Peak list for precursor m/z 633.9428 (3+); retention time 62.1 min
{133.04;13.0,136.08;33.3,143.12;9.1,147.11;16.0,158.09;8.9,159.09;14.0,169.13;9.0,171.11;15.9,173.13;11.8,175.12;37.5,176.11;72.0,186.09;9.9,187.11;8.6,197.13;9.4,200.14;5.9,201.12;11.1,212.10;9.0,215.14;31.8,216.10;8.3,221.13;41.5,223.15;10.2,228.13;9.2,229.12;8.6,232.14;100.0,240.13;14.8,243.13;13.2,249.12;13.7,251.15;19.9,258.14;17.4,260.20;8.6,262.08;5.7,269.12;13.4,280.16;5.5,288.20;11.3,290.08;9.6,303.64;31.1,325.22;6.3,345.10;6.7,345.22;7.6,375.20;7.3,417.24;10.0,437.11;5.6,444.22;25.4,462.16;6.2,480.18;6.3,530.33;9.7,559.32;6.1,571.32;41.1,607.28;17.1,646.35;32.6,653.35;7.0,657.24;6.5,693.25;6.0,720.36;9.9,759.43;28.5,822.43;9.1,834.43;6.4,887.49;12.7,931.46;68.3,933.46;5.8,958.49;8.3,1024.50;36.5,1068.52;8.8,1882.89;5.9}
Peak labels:
- immonium C(cam), 133.04
- immonium Y, 136.08
- y1-NH3, 158.09
- y1, 175.12
- a2, 221.13
- y2, 232.14
- b2, 249.12
- internal C[+57.0215]EM[+15.9949], 437.11
- y4, 444.22
- y5, 607.28
- y6, 720.36
- y8, 931.46
- y9, 1068.52
First choice: FTC[+57.0215]EM[+15.9949]FHPNIYPDGR [almost certain]
Mods: carbamidomethylation on C3 and oxidation on M5; Precursor error: -0.7 ppm; Protein: Ubiquitin-conjugating enzyme E2 G2 (UBE2G2, P60604); Taxon: Homo sapiens; Neutral mass: 1898.807 Da

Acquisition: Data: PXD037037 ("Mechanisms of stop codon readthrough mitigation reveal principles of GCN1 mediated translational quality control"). Organisms in this study: Caenorhabditis elegans and Homo sapiens. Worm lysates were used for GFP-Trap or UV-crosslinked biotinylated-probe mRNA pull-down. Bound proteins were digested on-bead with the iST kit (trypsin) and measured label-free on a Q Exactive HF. The peptides come from proteins digested with trypsin. How were the spectra acquired? On Q Exactive HF, using HCD.